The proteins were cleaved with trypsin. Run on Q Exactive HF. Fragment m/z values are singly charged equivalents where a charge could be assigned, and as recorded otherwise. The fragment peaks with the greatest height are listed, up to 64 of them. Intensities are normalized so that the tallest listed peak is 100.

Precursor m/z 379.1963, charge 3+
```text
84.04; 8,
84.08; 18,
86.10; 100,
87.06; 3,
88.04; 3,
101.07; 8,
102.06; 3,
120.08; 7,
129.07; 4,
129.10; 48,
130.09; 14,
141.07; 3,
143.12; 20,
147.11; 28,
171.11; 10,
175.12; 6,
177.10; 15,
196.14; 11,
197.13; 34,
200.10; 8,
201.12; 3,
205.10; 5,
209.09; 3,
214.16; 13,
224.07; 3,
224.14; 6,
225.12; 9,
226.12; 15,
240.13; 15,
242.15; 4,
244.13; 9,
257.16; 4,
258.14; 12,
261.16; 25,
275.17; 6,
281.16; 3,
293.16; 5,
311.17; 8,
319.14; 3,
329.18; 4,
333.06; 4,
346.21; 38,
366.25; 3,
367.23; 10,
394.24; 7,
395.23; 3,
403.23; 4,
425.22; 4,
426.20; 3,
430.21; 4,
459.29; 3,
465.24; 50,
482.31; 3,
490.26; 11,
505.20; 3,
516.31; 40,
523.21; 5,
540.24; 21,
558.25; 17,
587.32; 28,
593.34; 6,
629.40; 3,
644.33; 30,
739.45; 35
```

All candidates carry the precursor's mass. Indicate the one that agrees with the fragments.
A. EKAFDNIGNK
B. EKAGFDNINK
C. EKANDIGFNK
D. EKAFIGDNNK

C, peptide EKANDIGFNK.

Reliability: 99%
Interpreted peaks: 147.11 = y1; 261.16 = y2; 465.24 = y4; 258.14 = b2; 329.18 = b3; 558.25 = b5; 129.10 = y1-H2O; 130.09 = y1-NH3; 244.13 = y2-NH3; 240.13 = b2-H2O; 311.17 = b3-H2O; 425.22 = b4-H2O; 426.20 = b4-NH3; 540.24 = b5-H2O; 102.06 = a1; 319.14 = int(GFN); 84.04 = imm(E-H2O); 84.08 = imm(K-NH3); 86.10 = imm(L/I); 87.06 = imm(N); 88.04 = imm(D); 120.08 = imm(F)